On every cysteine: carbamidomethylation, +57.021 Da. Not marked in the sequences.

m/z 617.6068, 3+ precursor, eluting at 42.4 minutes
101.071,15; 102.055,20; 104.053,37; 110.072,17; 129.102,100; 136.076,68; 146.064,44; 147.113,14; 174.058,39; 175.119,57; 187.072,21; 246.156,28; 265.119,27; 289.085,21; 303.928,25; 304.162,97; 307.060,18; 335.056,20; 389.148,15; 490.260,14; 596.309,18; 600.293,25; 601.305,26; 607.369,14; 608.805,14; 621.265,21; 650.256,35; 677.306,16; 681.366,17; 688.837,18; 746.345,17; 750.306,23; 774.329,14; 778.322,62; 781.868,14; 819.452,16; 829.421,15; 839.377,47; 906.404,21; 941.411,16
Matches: {"[Acetyl]-MDADKDNIKQACDER": "almost certain, 99%"}
PTMs: acetylation on the N-terminus
Mass error: +2.8 ppm
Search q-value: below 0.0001
Protein: N-myc-interactor (Nmi, O35309)
Residues: 1-15
Observed mass: 1849.799 Da
Residues the ladder does not order: K5-I8, A11-D13
Identified fragments:
101.071: Q immonium
102.055: E immonium
104.053: M immonium
146.064: a1
174.058: b1
175.119: y1
187.072: internal DA
289.085: b2
304.162: y2
650.256: y5
688.837: y11^2
746.345: y12^2
774.329: b13^2
778.322: y6
781.868: y13^2
839.377: y14^2
906.404: y7

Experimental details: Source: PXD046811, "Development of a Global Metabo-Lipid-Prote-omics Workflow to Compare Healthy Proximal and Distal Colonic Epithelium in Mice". Source species: Mus musculus. Conditions of this sample: genotype: wild type; health: healthy. Proteolysis: trypsin. Peptides were fragmented with HCD and the spectra were recorded on Q Exactive HF-X.